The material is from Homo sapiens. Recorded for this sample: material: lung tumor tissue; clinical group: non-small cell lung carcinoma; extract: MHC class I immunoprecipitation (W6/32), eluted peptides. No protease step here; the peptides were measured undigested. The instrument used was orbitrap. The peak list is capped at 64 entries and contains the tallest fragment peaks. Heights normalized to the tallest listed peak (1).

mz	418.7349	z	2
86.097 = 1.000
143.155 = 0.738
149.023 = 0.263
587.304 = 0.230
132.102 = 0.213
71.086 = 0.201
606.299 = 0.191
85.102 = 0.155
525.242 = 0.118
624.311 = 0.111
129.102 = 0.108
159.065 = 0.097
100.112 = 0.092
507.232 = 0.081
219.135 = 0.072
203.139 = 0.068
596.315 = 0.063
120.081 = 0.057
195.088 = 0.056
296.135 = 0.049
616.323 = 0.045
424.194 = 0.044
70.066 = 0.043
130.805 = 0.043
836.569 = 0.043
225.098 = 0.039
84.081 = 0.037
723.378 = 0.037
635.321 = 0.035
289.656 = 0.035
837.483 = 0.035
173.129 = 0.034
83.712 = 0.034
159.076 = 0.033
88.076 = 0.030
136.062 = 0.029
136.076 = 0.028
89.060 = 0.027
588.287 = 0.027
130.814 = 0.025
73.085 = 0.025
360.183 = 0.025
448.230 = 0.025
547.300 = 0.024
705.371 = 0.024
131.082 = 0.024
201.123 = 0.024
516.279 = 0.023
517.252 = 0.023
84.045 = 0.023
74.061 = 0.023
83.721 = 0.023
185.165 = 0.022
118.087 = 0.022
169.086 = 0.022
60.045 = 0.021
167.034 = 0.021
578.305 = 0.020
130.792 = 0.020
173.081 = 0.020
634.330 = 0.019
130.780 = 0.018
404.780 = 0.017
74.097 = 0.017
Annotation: 132.10 y1 +L | 203.14 y2 +A | 195.09 b2 +GH | 448.23 b5 +VPG | 547.30 b6 +V | 634.33 b7 +S | 705.37 b8 +A | 616.32 b7-H2O | 60.05 imm S | 70.07 imm P | 86.10 imm L/I
Call: GHVPGVSAL
Certainty: 90%
Competing matches: RYQVSAL - 5%
Chemical formula: C37H61N11O11 | Error: +0.1 ppm | Intensity explained: 30% | Cleavages seen: 5 of 8 | Species: Homo sapiens | Measured neutral mass: 835.455 Da | Residues whose order the peaks leave open: G1-H2, V3-G5